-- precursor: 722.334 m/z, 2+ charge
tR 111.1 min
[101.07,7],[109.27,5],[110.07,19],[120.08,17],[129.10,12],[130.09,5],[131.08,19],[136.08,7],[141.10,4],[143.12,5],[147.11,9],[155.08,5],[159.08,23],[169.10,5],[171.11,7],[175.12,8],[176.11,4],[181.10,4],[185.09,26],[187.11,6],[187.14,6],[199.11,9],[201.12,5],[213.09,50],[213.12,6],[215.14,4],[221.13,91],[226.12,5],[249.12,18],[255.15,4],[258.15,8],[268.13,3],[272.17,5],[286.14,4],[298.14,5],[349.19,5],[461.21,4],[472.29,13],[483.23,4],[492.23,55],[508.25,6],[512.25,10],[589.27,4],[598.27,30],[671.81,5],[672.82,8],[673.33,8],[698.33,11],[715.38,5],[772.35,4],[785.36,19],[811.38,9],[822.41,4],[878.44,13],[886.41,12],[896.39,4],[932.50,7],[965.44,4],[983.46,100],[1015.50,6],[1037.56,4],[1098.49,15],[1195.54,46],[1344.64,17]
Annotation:
y1 175.12
y3 349.19
y4 512.25
y5 698.33
y6 785.36
y7 886.41
y8 983.46
y8++ 492.23
y9 1098.49
y10 1195.54
y10++ 598.27
y11++ 671.81
b2 249.12
b4 461.21
y8-H2O++ 483.23
y10-H2O++ 589.27
a2 221.13
internal PT-CO 171.11
internal PT-H2O 181.10
internal PD-CO 185.09
internal PT 199.11
internal PD 213.09
internal PTS-H2O 268.13
internal PTS 286.14
imm. F 120.08
imm. Y 136.08
Candidate sequences:
1. TFPDPTSWYSSR [confident, 99%]
Mods: none
Formula: C66H90N16O21
Theoretical neutral mass: 1442.6466 Da
Intensity explained: 67%
Bond coverage: 10 of 11
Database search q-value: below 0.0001
Protein: Serine/threonine-protein kinase ATR (Atr, Q9JKK8)
Residues: 2434-2445
Protein's organism: Mus musculus
Measured neutral mass: 1442.653 Da
Order not shown by the fragments: none

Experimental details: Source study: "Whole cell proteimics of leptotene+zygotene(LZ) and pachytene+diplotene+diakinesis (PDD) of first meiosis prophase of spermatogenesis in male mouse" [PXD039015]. Sample organism: Mus musculus. Proteins were cut into peptides with trypsin. Fragmentation was carried out by HCD, with Q Exactive Plus as the instrument.